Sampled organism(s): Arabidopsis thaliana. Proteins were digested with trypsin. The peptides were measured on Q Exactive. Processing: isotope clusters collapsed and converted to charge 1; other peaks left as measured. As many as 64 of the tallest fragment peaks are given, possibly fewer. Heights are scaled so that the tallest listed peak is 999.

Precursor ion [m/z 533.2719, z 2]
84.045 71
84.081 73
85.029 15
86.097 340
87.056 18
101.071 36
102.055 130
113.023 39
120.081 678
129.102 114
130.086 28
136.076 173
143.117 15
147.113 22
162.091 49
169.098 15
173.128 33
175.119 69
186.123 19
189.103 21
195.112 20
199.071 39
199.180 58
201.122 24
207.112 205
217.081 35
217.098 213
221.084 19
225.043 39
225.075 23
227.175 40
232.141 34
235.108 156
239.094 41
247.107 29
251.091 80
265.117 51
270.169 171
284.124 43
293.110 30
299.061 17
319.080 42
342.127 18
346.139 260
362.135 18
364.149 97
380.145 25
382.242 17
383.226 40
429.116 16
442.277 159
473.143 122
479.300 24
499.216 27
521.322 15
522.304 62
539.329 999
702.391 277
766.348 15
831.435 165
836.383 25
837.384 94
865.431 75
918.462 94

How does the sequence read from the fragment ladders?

The precursor sits at m/z 533.2719 with charge 2+, so the neutral mass is 1064.529 Da.

In the y series, reading runs from the C-terminus and begins at water plus a proton (19.018):
y1 175.119: +156.101 = R
y2 232.141: +57.022 = G
y4 442.277: +210.136 = tentatively L/I + P, order unknown
y5 539.329: +97.052 = P
y6 702.391: +163.062 = Y
y7 831.435: +129.044 = E
y8 918.462: +87.027 = S
What remains between the final y ion and the whole peptide (MH+)? 147.07 = F

The b ladder begins at 1.007 (a proton) and is read from the N-terminus:
b2 235.108: +234.101 = tentatively A + Y, or F + S, or H + P, order unknown
b3 364.149: +129.041 = E

Combined: FSEYP[gap 210.136]GR. These steps give only the mass of each gap.

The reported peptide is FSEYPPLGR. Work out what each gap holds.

The gap of 210.136 is PL, calculated 210.137.
The peptide's calculated mass is 1064.529 Da.

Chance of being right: 99%
Fragment matches:
immonium E-H2O: 84.05
immonium L/I: 86.10
immonium E: 102.06
immonium F: 120.08
immonium Y: 136.08
y1: 175.12
PP internal: 195.11
SE-H2O internal: 199.07
a2: 207.11
SE internal: 217.08
b2-H2O: 217.10
y2: 232.14
b2: 235.11
EY-CO internal: 265.12
y5²⁺: 270.17
EY internal: 293.11
b3-H2O: 346.14
SEY-H2O internal: 362.14
b3: 364.15
SEY internal: 380.15
y4: 442.28
y5-NH3: 522.30
y5: 539.33
y6: 702.39
y7: 831.44
y8: 918.46